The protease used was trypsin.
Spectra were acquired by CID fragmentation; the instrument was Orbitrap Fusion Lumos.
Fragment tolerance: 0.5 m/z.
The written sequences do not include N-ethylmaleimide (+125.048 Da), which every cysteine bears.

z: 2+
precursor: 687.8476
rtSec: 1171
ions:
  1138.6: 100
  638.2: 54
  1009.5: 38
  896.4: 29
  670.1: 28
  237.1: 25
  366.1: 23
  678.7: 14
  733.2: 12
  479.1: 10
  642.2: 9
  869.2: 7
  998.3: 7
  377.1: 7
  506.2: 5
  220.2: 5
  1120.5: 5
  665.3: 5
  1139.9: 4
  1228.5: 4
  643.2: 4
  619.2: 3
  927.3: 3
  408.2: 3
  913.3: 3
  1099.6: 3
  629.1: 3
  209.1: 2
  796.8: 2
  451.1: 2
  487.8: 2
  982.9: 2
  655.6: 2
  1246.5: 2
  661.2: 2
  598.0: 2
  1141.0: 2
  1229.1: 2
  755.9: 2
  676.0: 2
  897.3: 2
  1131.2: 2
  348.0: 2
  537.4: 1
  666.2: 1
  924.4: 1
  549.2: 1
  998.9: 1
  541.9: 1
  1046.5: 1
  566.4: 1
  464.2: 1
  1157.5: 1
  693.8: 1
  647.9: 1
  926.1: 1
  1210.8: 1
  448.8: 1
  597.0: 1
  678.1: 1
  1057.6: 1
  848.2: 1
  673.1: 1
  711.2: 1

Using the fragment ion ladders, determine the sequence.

With m/z 687.8476 and charge 2+, the precursor has a neutral mass of 1373.681 Da.

y fragments, read from the C-terminus, starting with one water and one proton (19.018):
y? 377.1: +358.1 = a gap, left open
y? 506.2: +129.1 = E
y? 619.2: +113.0 = L/I
y? 733.2: +114.0 = N
y? 896.4: +163.2 = Y
y? 1009.5: +113.1 = L/I
y? 1138.6: +129.1 = E
Delta (MH+ - last y): 236.1 = a gap that may be H + V (this step gives no order)

b fragments, read from the N-terminus, starting with one proton (1.007):
b2 237.1: +236.1 = a gap that may be H + V (this step gives no order)
b3 366.1: +129.0 = E
b4 479.1: +113.0 = L/I
b5 642.2: +163.1 = Y
b7 869.2: +227.0 = a gap that may be A + R, or K/Q + V, or L/I + N (this step gives no order)
b8 998.3: +129.1 = E
b9 1099.6: +101.3 = T
b10 1228.5: +128.9 = E
From: last b ion; to: whole peptide (MH+ - H2O); difference: 128.2 = K/Q

The steps fix (236.1 Da)ELYNLETE(K/Q), where a mass stands for residues that they leave open. I and L are not distinguished.

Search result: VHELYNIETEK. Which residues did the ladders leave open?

236.1: VH, 236.127 by calculation
Calculated mass 1373.683 Da; observed 1373.681 Da.

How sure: confident
What each peak is: 209.1 -> a2; 237.1 -> b2; 366.1 -> b3; 377.1 -> y3; 451.1 -> a4; 479.1 -> b4; 506.2 -> y4; 619.2 -> y5; 638.2 -> y10²⁺; 642.2 -> b5; 643.2 -> b5+i; 678.7 -> precursor-H2O²⁺; 733.2 -> y6; 869.2 -> b7; 896.4 -> y7; 897.3 -> y7+i; 998.3 -> b8; 1009.5 -> y8; 1099.6 -> b9; 1120.5 -> y9-H2O; 1138.6 -> y9; 1228.5 -> b10